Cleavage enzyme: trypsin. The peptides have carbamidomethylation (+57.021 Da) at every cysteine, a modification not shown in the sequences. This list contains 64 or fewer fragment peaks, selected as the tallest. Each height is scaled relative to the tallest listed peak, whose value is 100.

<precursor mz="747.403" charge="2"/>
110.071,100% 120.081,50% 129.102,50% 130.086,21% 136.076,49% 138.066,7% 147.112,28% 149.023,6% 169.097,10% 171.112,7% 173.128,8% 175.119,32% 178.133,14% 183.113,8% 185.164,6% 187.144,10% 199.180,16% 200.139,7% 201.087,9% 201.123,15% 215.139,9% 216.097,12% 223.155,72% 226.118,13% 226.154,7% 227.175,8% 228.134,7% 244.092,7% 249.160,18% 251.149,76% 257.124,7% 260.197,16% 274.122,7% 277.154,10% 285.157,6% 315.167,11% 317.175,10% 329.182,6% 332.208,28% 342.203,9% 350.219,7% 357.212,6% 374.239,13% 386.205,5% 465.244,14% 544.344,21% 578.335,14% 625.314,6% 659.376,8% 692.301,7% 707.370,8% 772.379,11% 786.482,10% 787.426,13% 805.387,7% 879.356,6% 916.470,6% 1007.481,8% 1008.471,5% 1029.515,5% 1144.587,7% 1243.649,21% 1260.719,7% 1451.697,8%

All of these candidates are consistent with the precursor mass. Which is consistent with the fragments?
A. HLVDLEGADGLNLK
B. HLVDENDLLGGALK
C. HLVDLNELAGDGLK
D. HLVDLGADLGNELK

Candidate A. The b and y ion matches total 14 for A, 8 for B, 9 for C and 9 for D.

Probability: 0.99
Annotated peaks:
110.071 Imm-H
129.102 y1-H2O
130.086 y1-NH3
147.112 y1
171.112 int. GL
200.139 int. LN-CO
223.155 a2
228.134 int. LN
244.092 int. GAD
251.149 b2
260.197 y2
285.157 int. GLN
332.208 b3-H2O
350.219 b3
357.212 y3-NH3
374.239 y3
465.244 b4
544.344 y5
659.376 y6
707.370 b6
787.426 y8
916.470 y9
1007.481 b10
1144.587 y11
1243.649 y12